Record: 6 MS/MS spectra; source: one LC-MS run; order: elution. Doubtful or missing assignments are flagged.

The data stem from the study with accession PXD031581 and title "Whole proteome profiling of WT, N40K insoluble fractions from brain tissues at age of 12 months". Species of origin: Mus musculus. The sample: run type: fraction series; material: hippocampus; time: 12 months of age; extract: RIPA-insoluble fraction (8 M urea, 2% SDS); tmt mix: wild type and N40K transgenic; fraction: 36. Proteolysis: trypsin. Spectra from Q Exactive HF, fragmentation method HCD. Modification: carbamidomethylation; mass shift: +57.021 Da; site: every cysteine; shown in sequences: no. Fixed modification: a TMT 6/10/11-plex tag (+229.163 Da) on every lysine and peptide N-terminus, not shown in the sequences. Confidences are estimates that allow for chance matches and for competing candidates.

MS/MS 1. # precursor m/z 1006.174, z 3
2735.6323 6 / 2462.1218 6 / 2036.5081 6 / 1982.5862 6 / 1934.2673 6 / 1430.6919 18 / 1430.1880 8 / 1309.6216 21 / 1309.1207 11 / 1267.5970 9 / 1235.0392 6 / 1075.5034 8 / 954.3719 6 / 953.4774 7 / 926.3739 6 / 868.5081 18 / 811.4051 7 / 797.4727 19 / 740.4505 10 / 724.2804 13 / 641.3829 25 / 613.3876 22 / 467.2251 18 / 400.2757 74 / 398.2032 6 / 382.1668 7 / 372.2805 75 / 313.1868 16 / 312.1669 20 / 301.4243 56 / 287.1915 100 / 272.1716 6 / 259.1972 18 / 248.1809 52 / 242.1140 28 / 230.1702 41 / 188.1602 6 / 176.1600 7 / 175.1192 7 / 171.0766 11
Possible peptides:
  GIP(+15.99)GAVGAP(+15.99)GPAGASGDRGEAGAAGP(+15.99)SGPAGPR - 20%
  GIP(+15.99)GAVGAP(+15.99)GPAGASGDRGEAGAAGPSGP(+15.99)AGPR - 20%
  another sequence or form - 60%
The site of the modification is ambiguous.
What each peak is (best match):
* 175.1192 = y1 +R
* 272.1716 = y2 +P
* 811.4051 = y9
* 953.4774 = y11 +AA
* 1267.5970 = y15
* 287.1915 = b1 +G
* 400.2757 = b2 +I
* 641.3829 = b5 +P(+15.99)GA
* 740.4505 = b6 +V
* 797.4727 = b7 +G
* 868.5081 = b8 +A
* 312.1669 = y3-NH3
* 259.1972 = a1
* 372.2805 = a2
* 613.3876 = a5
* 171.0766 = int P(+15.99)G
* 242.1140 = int P(+15.99)GA
* 398.2032 = int P(+15.99)GAVG
* 467.2251 = int P(+15.99)GPAGA
* 230.1702 = tag ion

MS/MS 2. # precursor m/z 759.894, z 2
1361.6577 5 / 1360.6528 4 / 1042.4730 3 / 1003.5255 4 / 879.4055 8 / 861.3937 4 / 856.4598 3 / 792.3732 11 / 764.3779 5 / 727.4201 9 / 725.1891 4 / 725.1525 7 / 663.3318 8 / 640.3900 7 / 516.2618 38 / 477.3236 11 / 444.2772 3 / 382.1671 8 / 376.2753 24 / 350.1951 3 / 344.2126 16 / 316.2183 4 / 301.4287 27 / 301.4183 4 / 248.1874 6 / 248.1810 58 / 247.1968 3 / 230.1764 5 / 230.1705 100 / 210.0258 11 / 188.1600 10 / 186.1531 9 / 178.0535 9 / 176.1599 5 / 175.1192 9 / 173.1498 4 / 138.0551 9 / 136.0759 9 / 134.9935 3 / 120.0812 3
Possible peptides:
  NGDFESYTK - 99%
What each peak is:
* 376.2753 = y1 +K
* 477.3236 = y2 +T
* 640.3900 = y3 +Y
* 727.4201 = y4 +S
* 856.4598 = y5 +E
* 1003.5255 = y6 +F
* 344.2126 = b1 +N
* 516.2618 = b3 +GD
* 663.3318 = b4 +F
* 792.3732 = b5 +E
* 879.4055 = b6 +S
* 1042.4730 = b7 +Y
* 861.3937 = b6-H2O
* 316.2183 = a1
* 764.3779 = a5
* 120.0812 = imm(F)
* 136.0759 = imm(Y)
* 230.1705 = tag ion

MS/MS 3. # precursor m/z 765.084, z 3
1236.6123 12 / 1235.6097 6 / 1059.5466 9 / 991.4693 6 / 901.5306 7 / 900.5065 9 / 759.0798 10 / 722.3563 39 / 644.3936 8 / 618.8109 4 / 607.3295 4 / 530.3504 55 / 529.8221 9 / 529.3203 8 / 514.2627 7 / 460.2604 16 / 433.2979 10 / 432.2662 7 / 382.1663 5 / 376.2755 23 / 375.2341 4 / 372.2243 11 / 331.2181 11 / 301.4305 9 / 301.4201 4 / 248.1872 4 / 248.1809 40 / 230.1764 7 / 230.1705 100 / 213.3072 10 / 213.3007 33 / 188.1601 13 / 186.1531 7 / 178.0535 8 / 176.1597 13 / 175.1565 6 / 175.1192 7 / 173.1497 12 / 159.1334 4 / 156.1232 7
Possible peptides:
  TEFDRELDRGSLNPGK at M+1 - 99%
What each peak is:
* 376.2755 = y1 +K
* 433.2979 = y2 +G
* 530.3504 = y3 +P
* 644.3936 = y4 +N
* 901.5306 = y7 +GSL
* 529.3203 = y8^2 +R
* 331.2181 = b1 +T
* 460.2604 = b2 +E
* 607.3295 = b3 +F
* 722.3563 = b4 +D
* 1235.6097 = b8
* 432.2662 = a2
* 759.0798 = prec-NH3^3
* 514.2627 = int DREL
* 230.1705 = tag ion
* 529.8221 = y8^2+i
* 1236.6123 = b8+i

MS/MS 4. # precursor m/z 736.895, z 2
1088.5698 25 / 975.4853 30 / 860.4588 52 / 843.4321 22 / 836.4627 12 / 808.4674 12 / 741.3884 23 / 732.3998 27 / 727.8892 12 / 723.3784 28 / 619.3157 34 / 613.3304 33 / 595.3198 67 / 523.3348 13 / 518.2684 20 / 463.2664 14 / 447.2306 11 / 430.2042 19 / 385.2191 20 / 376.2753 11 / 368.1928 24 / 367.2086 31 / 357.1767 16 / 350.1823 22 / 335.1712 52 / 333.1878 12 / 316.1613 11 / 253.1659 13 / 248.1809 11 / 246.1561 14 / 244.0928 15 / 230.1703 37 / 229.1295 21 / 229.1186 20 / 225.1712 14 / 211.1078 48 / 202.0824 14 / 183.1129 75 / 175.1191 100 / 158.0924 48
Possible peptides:
  NTWGPIQNSAR - 85%
  another sequence or form - 15%
What each peak is:
* 175.1191 = y1 +R
* 246.1561 = y2 +A
* 333.1878 = y3 +S
* 447.2306 = y4 +N
* 158.0924 = y1-NH3
* 229.1295 = y2-NH3
* 316.1613 = y3-NH3
* 430.2042 = y4-NH3
* 613.3304 = b3-H2O
* 727.8892 = prec-H2O^2
* 230.1703 = tag ion

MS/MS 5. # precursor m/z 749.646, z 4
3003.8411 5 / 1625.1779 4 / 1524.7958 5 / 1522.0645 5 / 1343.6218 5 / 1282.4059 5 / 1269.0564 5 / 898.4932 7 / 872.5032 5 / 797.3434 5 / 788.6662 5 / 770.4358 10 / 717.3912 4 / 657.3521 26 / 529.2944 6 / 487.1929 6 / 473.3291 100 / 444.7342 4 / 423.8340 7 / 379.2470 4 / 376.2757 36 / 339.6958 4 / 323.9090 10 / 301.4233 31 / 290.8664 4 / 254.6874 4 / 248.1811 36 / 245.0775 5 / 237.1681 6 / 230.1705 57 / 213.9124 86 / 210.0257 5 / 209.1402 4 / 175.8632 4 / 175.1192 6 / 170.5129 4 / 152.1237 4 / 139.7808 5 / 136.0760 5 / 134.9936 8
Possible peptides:
  QGNQLQM(+15.99)QVHEGYHVVDEALPK at M+1 - 80%
  another sequence or form - 20%
What each peak is:
* 376.2757 = y1 +K
* 473.3291 = y2 +P
* 237.1681 = y2^2
* 529.2944 = b3 +QGN
* 657.3521 = b4 +Q
* 770.4358 = b5 +L
* 898.4932 = b6 +Q
* 487.1929 = int HEGY
* 136.0760 = imm(Y)
* 230.1705 = tag ion

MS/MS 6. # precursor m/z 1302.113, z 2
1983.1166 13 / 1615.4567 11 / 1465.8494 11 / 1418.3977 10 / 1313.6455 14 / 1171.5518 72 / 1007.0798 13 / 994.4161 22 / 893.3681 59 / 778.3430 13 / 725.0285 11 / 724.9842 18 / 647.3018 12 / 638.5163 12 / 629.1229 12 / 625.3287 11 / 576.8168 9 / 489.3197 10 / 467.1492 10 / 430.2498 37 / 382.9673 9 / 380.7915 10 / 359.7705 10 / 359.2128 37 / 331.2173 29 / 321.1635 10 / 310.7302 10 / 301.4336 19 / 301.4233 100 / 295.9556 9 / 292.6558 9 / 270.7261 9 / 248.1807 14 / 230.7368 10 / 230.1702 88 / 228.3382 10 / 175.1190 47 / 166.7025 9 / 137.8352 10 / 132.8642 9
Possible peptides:
  EACGMDTLPLN(+0.98)GNFNNSYSLR - 85%
  another sequence or form - 15%
What each peak is:
* 175.1190 = y1 +R
* 625.3287 = y5
* 1171.5518 = y10
* 359.2128 = b1 +E
* 430.2498 = b2 +A
* 647.3018 = b4 +CG
* 778.3430 = b5 +M
* 893.3681 = b6 +D
* 994.4161 = b7 +T
* 331.2173 = a1
* 230.1702 = tag ion